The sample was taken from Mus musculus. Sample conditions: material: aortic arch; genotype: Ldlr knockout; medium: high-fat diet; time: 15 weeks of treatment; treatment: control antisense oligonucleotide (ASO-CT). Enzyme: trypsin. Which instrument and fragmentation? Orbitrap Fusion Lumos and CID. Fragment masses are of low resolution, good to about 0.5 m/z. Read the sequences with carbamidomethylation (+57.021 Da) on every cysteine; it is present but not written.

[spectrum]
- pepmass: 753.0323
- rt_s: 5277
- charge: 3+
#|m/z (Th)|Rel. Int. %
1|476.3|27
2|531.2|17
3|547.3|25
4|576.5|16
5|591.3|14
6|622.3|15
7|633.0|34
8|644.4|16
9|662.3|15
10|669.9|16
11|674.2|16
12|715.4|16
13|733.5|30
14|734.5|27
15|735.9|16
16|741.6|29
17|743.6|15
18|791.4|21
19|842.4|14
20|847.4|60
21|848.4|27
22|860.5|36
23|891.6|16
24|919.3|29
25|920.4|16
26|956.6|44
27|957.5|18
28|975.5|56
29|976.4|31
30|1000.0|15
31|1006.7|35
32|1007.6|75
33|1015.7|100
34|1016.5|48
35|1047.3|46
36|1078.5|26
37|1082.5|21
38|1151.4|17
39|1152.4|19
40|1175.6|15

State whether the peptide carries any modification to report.
Nope.

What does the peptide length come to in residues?
A total of 19 residues.

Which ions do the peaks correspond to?
476.3,y4
547.3,y5
733.5,y6
847.4,y7
975.5,y8
1175.6,y10
669.9,y11 2+
1015.7,y17 2+
591.3,b5
662.3,b6
791.4,b7
919.3,b8
1082.5,b9
891.6,b15 2+
715.4,y6-H2O
644.4,b6-H2O
1151.4,b10-H2O
1152.4,b10-NH3
576.5,b10-H2O 2+
633.0,b11-H2O 2+
848.4,y7 13C
920.4,b8 13C
976.4,y8 13C

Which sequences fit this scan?
NITDFAEQYSIQNWAESIK
Match probability: 99%